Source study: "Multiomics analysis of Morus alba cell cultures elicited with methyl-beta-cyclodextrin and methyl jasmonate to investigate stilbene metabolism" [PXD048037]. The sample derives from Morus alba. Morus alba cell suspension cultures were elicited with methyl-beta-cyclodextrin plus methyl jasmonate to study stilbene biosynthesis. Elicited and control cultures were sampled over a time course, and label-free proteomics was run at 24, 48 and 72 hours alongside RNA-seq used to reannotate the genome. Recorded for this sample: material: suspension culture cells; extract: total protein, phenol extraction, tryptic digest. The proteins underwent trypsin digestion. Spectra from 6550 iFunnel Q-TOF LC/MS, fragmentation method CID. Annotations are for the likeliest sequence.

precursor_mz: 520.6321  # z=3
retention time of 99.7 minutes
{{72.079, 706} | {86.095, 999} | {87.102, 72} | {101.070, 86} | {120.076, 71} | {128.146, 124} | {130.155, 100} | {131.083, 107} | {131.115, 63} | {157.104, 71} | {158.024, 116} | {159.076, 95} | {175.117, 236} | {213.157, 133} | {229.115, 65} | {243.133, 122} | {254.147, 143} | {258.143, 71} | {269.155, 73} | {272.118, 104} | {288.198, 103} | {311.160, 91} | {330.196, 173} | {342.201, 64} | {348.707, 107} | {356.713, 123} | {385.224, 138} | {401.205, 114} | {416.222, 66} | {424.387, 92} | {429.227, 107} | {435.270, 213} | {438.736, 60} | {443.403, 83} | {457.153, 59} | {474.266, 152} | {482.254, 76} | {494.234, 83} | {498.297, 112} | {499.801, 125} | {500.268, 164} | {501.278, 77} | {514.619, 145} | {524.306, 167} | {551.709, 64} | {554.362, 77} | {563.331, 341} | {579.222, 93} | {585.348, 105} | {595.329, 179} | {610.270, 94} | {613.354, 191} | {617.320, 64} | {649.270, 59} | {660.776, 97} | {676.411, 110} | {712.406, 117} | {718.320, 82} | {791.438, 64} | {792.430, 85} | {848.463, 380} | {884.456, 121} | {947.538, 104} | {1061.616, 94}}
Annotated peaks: 72.079 (imm. V) | 86.095 (imm. L/I) | 101.070 (imm. Q) | 131.083 (a2) | 159.076 (b2) | 175.117 (y1) | 213.157 (int. VL) | 243.133 (int. LE) | 254.147 (b3-H2O) | 288.198 (y2) | 330.196 (y5-NH3²⁺) | 342.201 (int. LEV) | 401.205 (b4) | 416.222 (y7-NH3²⁺) | 435.270 (y3) | 474.266 (y8²⁺) | 482.254 (b5-H2O) | 500.268 (b5) | 514.619 (parent-H2O³⁺) | 563.331 (y4) | 613.354 (b6) | 676.411 (y5) | 791.438 (y6) | 848.463 (y7) | 884.456 (b9) | 947.538 (y8)
Best candidate: ASLEVLVGDLQFLR - very high, 99%
Molecular formula: C71H118N18O21; Calculated mass: 1558.8719 Da; Precursor error: +1.7 ppm; Source protein: Prefoldin subunit 3 (L484_002785, W9RUV8); Neutral mass: 1558.874 Da